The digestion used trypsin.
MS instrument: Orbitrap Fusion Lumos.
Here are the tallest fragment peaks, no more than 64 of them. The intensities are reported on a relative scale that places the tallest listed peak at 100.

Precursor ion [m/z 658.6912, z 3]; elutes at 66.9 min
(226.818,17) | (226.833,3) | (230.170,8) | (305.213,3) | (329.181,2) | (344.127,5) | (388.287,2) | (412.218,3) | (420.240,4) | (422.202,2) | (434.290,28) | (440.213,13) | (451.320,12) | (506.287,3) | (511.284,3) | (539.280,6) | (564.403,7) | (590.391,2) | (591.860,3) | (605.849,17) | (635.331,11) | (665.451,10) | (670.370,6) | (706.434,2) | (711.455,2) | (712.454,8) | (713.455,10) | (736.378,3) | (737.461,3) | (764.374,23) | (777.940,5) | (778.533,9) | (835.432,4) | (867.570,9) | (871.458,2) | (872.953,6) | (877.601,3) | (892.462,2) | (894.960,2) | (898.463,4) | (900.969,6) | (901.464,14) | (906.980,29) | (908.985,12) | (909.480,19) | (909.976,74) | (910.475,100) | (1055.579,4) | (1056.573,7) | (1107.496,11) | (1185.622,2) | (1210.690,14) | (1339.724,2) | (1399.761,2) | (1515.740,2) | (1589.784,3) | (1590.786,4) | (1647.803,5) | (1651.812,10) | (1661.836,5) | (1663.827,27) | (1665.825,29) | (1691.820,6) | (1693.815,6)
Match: (tmtpro)-GGSEEPMDLFK(tmtpro)R
Confidence in the match: probable, 90%
PTMs: a TMTpro tag on the N-terminus and a TMTpro tag on K11; Chemical formula: C74[13C]14H142N18[15N]4O26S; Monoisotopic mass: 1973.0537 Da; Precursor error: -1.0 ppm; Matched intensity: 21%; Backbone bonds with an ion: 4 of 11; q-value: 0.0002; Measured neutral mass: 1973.052 Da
What each peak is:
(226.818,17) [none] | (226.833,3) [none] | (230.170,8) [none] | (305.213,3) [intact tag] | (329.181,2) [none] | (344.127,5) [none] | (388.287,2) [none] | (412.218,3) [none] | (420.240,4) [none] | (422.202,2) [none] | (434.290,28) [y4^2] | (440.213,13) [none] | (451.320,12) [none] | (506.287,3) [b3] | (511.284,3) [none] | (539.280,6) [none] | (564.403,7) [none] | (590.391,2) [y2-NH3] | (591.860,3) [none] | (605.849,17) [y7^2] | (635.331,11) [b4] | (665.451,10) [none] | (670.370,6) [y8^2] | (706.434,2) [none] | (711.455,2) [none] | (712.454,8) [none] | (713.455,10) [none] | (736.378,3) [a5] | (737.461,3) [y3-NH3] | (764.374,23) [b5] | (777.940,5) [none] | (778.533,9) [none] | (835.432,4) [none] | (867.570,9) [y4] | (871.458,2) [none] | (872.953,6) [none] | (877.601,3) [none] | (892.462,2) [none] | (894.960,2) [none] | (898.463,4) [none] | (900.969,6) [none] | (901.464,14) [none] | (906.980,29) [none] | (908.985,12) [none] | (909.480,19) [none] | (909.976,74) [none] | (910.475,100) [none] | (1055.579,4) [none] | (1056.573,7) [none] | (1107.496,11) [b8] | (1185.622,2) [none] | (1210.690,14) [y7] | (1339.724,2) [y8] | (1399.761,2) [none] | (1515.740,2) [none] | (1589.784,3) [none] | (1590.786,4) [none] | (1647.803,5) [none] | (1651.812,10) [none] | (1661.836,5) [none] | (1663.827,27) [none] | (1665.825,29) [none] | (1691.820,6) [none] | (1693.815,6) [none]